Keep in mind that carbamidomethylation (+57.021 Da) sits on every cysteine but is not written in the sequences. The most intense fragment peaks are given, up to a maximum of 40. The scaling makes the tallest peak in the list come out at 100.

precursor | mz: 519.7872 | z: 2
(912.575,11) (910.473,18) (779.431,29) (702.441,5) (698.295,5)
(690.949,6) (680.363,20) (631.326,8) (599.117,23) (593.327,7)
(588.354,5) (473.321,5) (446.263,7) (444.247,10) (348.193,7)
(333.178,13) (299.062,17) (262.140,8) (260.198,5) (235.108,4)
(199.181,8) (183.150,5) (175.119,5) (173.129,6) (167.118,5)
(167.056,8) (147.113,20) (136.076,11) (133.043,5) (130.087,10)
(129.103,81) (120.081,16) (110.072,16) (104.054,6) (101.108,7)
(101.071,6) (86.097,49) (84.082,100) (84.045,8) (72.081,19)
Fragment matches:
- y1, 147.11
- y2, 262.14
- y3, 333.18
- y4, 446.26
- y5, 593.33
- y6, 680.36
- y7, 779.43
- y8, 910.47
- y1-H2O, 129.10
- y1-NH3, 130.09
- a1, 101.11
- int SFL, 348.19
- V immonium, 72.08
- K-NH3 immonium, 84.08
- L/I immonium, 86.10
- M immonium, 104.05
- F immonium, 120.08
Ranked matches:
* KMVSFLADK | 99%
PTMs: none | Molecular formula: C47H79N11O13S | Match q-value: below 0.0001 | Source protein: ABC transporter ATP-binding protein (FUT82_10525, A0A0B7GYV7) | Protein positions: 74-82 | Neutral mass: 1037.560 Da | Order not shown by the fragments: none

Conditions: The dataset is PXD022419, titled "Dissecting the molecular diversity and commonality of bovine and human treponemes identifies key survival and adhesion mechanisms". Recorded for this sample: organism: Treponema phagedenis; material: cell pellet. Digested with trypsin. Analysis was carried out on Q Exactive.